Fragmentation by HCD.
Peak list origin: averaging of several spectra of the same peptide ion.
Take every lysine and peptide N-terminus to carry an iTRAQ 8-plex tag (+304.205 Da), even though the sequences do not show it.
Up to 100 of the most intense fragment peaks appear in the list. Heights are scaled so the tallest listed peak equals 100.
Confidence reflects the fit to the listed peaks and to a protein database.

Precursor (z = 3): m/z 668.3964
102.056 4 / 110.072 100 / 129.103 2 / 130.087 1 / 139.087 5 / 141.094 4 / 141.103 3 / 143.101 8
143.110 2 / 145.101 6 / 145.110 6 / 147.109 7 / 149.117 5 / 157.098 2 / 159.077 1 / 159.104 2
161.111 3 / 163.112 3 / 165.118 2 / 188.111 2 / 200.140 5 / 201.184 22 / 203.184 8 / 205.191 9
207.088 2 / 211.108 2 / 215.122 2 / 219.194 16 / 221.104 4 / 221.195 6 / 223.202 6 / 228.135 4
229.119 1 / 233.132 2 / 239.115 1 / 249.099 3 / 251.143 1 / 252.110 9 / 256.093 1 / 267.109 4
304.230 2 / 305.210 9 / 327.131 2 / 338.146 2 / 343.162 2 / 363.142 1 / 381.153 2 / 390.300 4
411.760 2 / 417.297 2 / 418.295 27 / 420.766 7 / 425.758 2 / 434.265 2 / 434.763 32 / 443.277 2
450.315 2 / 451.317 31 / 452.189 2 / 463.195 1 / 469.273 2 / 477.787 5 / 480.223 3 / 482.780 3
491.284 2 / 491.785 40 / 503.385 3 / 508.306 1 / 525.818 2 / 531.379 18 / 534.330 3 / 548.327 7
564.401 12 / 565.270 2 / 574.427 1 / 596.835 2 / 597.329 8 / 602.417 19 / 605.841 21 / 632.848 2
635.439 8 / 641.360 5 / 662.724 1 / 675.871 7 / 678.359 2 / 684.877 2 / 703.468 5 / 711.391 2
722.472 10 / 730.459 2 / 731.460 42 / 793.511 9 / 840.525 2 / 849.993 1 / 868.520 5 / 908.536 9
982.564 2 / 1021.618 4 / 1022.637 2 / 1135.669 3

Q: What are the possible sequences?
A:
* LLAEHNLDASAIK - firm, 99%

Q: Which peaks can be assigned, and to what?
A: 451.317 [y1] | 564.401 [y2] | 635.439 [y3] | 722.472 [y4] | 793.511 [y5] | 908.536 [y6] | 1021.618 [y7] | 1135.669 [y8] | 418.295 [b1] | 531.379 [b2] | 602.417 [b3] | 731.460 [b4] | 868.520 [b5] | 434.763 [b5^2] | 982.564 [b6] | 491.785 [b6^2] | 548.327 [b7^2] | 605.841 [b8^2] | 641.360 [b9^2] | 684.877 [b10^2] | 425.758 [b5-H2O^2] | 482.780 [b6-H2O^2] | 596.835 [b8-H2O^2] | 597.329 [b8-NH3^2] | 632.848 [b9-NH3^2] | 675.871 [b10-H2O^2] | 711.391 [b11-H2O^2] | 390.300 [a1] | 503.385 [a2] | 574.427 [a3] | 703.468 [a4] | 840.525 [a5] | 662.724 [precursor-NH3^3] | 159.077 [int. AS] | 200.140 [int. NL-CO] | 228.135 [int. NL] | 229.119 [int. LD] | 239.115 [int. EH-CO] | 249.099 [int. EH-H2O] | 252.110 [int. HN] | 267.109 [int. EH] | 338.146 [int. AEH] | 343.162 [int. NLD] | 363.142 [int. EHN-H2O] | 381.153 [int. EHN] | 452.189 [int. AEHN] | 480.223 [int. HNLD] | 102.056 [E immonium] | 110.072 [H immonium] | 305.210 [whole tag] | 1022.637 [y7 M+1]